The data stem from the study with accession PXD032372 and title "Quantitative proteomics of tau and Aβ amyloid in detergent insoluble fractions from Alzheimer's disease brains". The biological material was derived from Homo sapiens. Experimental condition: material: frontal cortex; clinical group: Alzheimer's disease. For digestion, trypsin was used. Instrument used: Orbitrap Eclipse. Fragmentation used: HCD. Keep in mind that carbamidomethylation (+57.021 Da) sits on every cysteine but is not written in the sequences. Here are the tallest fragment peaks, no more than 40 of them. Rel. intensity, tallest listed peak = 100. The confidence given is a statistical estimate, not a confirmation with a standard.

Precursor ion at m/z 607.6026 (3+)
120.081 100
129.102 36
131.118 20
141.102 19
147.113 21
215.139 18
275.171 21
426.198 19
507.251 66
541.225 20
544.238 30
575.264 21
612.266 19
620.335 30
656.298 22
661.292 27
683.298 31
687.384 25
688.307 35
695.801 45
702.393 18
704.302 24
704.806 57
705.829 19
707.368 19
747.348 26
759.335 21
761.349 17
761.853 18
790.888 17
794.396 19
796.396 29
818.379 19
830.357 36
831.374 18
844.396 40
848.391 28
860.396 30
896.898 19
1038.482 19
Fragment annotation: 120.081 [immonium F] | 129.102 [y1-H2O] | 141.102 [a2] | 147.113 [y1] | 426.198 [b4] | 541.225 [int. PQEAD] | 575.264 [y5] | 612.266 [b6] | 683.298 [b7] | 704.302 [y6] | 796.396 [y8-CH4SO] | 830.357 [b8] | 860.396 [y8]
Top hit: APQEADAFMGVESGHM[+15.9949]K (70%); alternatively APQEADAFM[+15.9949]GVESGHMK (25%)
Same sequence; the site is what is uncertain.
Source protein: Microtubule-associated protein 2 (MAP2, P11137)